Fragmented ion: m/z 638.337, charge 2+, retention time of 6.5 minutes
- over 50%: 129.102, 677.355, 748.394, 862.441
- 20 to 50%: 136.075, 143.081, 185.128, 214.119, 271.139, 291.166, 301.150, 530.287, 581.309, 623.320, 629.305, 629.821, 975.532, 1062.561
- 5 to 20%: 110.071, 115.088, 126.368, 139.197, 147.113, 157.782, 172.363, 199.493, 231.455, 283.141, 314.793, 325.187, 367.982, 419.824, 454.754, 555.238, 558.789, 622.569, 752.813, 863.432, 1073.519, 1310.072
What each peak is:
ion	m/z
y1 +K	147.11
y3 +GS	291.17
y6 +SGK[GG]	677.36
y7 +A	748.39
y8 +N	862.44
y9 +L	975.53
y10 +S	1062.56
b2 +AA	143.08
b3 +A	214.12
b4 +S	301.15
y1-H2O	129.10
y11-NH3++	558.79
b4-H2O	283.14
b7-H2O	581.31
a2	115.09
precursor-NH3++	629.82
Sequence: AAASLNASGK[GG]GSK
Certainty: almost certain, 99%
Formula: C51H90N18O20; Bond coverage: 8 of 12; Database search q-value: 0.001; Precursor neutral mass: 1274.659 Da; Order not shown by the fragments: S8-K10, G11-S12

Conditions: Sample organism: Arabidopsis thaliana. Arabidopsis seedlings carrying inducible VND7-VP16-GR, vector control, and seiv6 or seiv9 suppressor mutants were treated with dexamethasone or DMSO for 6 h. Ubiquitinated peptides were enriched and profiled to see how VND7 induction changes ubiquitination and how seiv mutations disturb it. Sample conditions: material: seedling; treatment: dexamethasone (DEX); dose: 10 uM; time: 6 h; medium: Murashige and Skoog medium; extract: ubiquitin remnant (K-ε-GG) peptide immunoprecipitation. The proteins were cleaved with trypsin. MS instrument: Q Exactive Plus | fragmentation: HCD.